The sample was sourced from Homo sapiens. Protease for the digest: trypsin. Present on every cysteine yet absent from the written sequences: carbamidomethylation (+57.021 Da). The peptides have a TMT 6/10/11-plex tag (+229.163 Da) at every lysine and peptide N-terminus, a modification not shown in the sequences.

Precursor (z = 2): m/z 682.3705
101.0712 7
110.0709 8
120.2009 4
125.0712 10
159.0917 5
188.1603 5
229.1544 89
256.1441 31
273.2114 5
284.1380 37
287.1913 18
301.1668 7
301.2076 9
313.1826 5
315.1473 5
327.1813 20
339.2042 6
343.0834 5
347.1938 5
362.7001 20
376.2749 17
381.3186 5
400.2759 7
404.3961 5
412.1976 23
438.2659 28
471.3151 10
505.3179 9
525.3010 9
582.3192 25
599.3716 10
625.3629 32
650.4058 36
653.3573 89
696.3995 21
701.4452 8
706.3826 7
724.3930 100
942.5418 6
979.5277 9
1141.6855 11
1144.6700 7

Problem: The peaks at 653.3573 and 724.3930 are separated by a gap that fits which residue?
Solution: The distance between the peaks is 71.0357, which fits the residue mass of alanine (A), 71.0371.

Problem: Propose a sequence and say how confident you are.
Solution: AHSGAAPWQPL 0.99

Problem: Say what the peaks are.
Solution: 101.0712 [Imm-Q]; 110.0709 [Imm-H]; 159.0917 [Imm-W]; 229.1544 [y2+]; 256.1441 [int PW-CO]; 273.2114 [a1+]; 284.1380 [int PW]; 301.2076 [b1+]; 315.1473 [int WQ]; 327.1813 [b5++]; 339.2042 [y3-H2O+]; 362.7001 [b6++]; 412.1976 [int PWQ]; 438.2659 [b2+]; 525.3010 [b3+]; 582.3192 [b4+]; 625.3629 [a5+]; 653.3573 [b5+]; 696.3995 [a6+]; 706.3826 [b6-H2O+]; 724.3930 [b6+]

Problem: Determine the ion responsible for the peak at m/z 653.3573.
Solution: The ion b5+ gives the peak at m/z 653.3573; it corresponds to the first 5 residues (AHSGA), charge 1+.

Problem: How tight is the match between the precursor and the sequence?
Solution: Taking 682.3696 as the calculated m/z, the error equals +1.3 ppm.